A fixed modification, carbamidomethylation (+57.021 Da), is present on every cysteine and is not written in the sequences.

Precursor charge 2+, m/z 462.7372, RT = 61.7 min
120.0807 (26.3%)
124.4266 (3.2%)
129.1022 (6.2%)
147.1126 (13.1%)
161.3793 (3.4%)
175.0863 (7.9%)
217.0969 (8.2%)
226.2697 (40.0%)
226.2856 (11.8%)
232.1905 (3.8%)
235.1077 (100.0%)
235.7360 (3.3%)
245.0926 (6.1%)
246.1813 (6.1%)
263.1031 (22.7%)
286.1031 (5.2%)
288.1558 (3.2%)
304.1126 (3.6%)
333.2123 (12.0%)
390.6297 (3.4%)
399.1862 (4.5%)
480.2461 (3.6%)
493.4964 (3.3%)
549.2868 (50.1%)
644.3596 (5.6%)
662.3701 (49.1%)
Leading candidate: DFISESVK (0.99)
Theoretical neutral mass: 923.4600 Da
Bonds covered: 5 of 7
Source protein: Aspartate aminotransferase (CHLRE_06g257950v5, A0A2K3DMH6)
Residues: 109-116
Protein's organism: Chlamydomonas reinhardtii
Order taken from the database: D1-F2, S4-E5
Peak assignments:
120.0807 (26.3%) imm. F
124.4266 (3.2%) ?
129.1022 (6.2%) y1-H2O
147.1126 (13.1%) y1
161.3793 (3.4%) ?
175.0863 (7.9%) ?
217.0969 (8.2%) ?
226.2697 (40.0%) ?
226.2856 (11.8%) ?
232.1905 (3.8%) ?
235.1077 (100.0%) a2
235.7360 (3.3%) ?
245.0926 (6.1%) b2-H2O
246.1813 (6.1%) y2
263.1031 (22.7%) b2
286.1031 (5.2%) internal SES-H2O
288.1558 (3.2%) ?
304.1126 (3.6%) internal SES
333.2123 (12.0%) y3
390.6297 (3.4%) ?
399.1862 (4.5%) ?
480.2461 (3.6%) ?
493.4964 (3.3%) ?
549.2868 (50.1%) y5
644.3596 (5.6%) y6-H2O
662.3701 (49.1%) y6

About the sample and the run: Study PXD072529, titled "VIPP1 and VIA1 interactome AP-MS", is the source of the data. Species in the dataset: Synechocystis sp. PCC 6803 and Chlamydomonas reinhardtii. The study identifies interaction partners of the chloroplast protein VIA1 and the thylakoid remodelling factor VIPP1, using FLAG and anti-VIPP1 co-immunoprecipitation with mass spectrometry in Chlamydomonas reinhardtii under standard and high light, in wild type and via1 backgrounds, with bead-only or untagged controls. A FLAG IP of a tagged VIA1 ortholog in Synechocystis sp. PCC 6803 tests conservation. The sample: extract: co-immunoprecipitation eluate, in-gel trypsin digest. Cleavage enzyme: trypsin. Which fragmentation method? HCD.